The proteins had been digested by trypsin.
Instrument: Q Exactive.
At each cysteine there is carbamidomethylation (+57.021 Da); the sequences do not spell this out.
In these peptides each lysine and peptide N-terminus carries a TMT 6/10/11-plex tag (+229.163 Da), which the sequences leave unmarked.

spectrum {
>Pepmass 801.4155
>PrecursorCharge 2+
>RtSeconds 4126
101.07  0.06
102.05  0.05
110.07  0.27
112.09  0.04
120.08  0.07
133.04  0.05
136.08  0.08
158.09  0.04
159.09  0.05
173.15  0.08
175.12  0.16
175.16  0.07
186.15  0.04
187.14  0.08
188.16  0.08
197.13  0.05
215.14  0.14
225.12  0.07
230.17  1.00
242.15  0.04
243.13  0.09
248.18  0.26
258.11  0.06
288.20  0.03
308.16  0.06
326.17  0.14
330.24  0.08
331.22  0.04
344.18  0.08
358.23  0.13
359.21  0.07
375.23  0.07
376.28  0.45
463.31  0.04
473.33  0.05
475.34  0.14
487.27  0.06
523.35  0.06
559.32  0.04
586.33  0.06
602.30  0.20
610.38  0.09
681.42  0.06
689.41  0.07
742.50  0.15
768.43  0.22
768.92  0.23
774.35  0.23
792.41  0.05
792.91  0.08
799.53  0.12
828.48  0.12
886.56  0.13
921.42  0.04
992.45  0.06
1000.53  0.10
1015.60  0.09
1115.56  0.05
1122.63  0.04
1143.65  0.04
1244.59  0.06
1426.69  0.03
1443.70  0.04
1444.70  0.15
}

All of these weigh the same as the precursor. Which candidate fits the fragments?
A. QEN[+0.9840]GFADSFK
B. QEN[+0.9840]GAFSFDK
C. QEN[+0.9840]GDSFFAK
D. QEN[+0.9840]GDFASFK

(D)
Matched ions (b and y): 10 for A, 7 for B, 9 for C and 14 for D.

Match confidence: 99%
Explained peaks: 101.07 is immonium Q, 102.05 is immonium E, 120.08 is immonium F, 230.17 is whole tag, 330.24 is a1, 358.23 is b1, 376.28 is y1, 487.27 is b2, 523.35 is y2, 602.30 is b3, 610.38 is y3, 681.42 is y4, 774.35 is b5, 792.41 is prec-H2O 2+, 792.91 is prec-NH3 2+, 828.48 is y5, 921.42 is b6, 992.45 is b7, 1000.53 is y7, 1115.56 is y8, 1244.59 is y9